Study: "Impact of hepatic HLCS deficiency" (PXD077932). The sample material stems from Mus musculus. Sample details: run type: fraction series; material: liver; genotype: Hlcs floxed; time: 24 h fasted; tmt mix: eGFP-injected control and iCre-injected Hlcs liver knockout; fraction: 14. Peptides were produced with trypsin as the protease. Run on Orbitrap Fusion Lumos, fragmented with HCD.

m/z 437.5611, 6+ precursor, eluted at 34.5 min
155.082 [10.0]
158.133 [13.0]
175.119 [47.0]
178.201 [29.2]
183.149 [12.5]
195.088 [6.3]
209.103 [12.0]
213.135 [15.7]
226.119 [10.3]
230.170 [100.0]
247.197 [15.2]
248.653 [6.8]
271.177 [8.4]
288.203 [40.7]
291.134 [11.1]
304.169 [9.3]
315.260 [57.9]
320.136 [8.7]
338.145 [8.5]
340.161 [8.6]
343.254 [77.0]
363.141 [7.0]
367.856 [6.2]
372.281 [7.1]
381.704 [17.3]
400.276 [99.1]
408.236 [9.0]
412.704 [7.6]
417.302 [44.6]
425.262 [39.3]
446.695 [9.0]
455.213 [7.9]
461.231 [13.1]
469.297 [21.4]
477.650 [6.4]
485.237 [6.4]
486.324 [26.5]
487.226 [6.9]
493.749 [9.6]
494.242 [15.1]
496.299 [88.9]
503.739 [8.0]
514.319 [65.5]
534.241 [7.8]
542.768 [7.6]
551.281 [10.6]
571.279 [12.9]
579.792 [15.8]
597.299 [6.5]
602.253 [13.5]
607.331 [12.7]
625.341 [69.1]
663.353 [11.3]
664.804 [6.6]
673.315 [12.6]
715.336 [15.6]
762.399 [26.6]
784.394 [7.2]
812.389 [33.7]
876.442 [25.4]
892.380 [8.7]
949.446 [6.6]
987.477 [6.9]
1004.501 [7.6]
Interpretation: (+229.16)-IGNPLDRDTNHGPQNHEAHLR (very strong, 99%)
Modified residues: a TMT 6/10/11-plex tag on the N-terminus | Precursor mass error: +0.5 ppm | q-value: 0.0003 | Protein's organism: Mus musculus | Neutral mass: 2619.323 Da
Assignments: 155.08 -> int GP, 175.12 -> y1, 195.09 -> int HG, 209.10 -> int AH, 213.14 -> y3++, 226.12 -> int PQ, 230.17 -> whole tag, 248.65 -> y4++, 271.18 -> y2-NH3, 288.20 -> y2, 304.17 -> y5-H2O++, 315.26 -> a1, 320.14 -> int HEA-H2O, 338.15 -> int HEA, 340.16 -> int PQN, 343.25 -> b1, 367.86 -> y9+++, 372.28 -> a2, 381.70 -> y6++, 400.28 -> b2, 408.24 -> y3-NH3, 425.26 -> y3, 486.32 -> a3, 487.23 -> int RDTN, 493.75 -> y8-H2O++, 494.24 -> y8-NH3++, 496.30 -> y4, 514.32 -> b3, 542.77 -> y9-NH3++, 551.28 -> y9++, 571.28 -> y10-NH3++, 579.79 -> y10++, 597.30 -> int PLDRD, 607.33 -> y5-H2O, 625.34 -> y5, 663.35 -> b10++, 762.40 -> y6, 876.44 -> y7, 987.48 -> y8-NH3, 1004.50 -> y8